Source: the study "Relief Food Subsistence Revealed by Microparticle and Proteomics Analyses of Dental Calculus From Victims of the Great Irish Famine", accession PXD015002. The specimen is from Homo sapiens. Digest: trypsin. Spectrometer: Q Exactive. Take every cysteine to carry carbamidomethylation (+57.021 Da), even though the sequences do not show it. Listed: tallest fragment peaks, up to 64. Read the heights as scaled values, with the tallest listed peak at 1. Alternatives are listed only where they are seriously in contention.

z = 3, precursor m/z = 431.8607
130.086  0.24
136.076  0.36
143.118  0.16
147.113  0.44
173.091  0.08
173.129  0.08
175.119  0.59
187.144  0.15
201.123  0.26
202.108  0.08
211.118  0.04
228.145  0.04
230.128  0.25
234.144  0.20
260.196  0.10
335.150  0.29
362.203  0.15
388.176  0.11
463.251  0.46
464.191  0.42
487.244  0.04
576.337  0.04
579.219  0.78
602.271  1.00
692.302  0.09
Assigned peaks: 175.119: y1, 335.150: y2, 464.191: y3, 579.219: y4, 692.302: y5, 228.145: b2, 388.176: b3, 487.244: b4, 602.271: b5, 211.118: b2-NH3
Best hit: ARCVDIDECR
How sure: 99%
Theoretical neutral mass: 1292.5602 Da; Matched intensity: 53%; Backbone bonds with an ion: 8 of 9; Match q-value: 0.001; From protein: Latent-transforming growth factor beta-binding protein 3 (LTBP3, Q9NS15); Organism: Homo sapiens; Residues the ladder does not order: A1-R2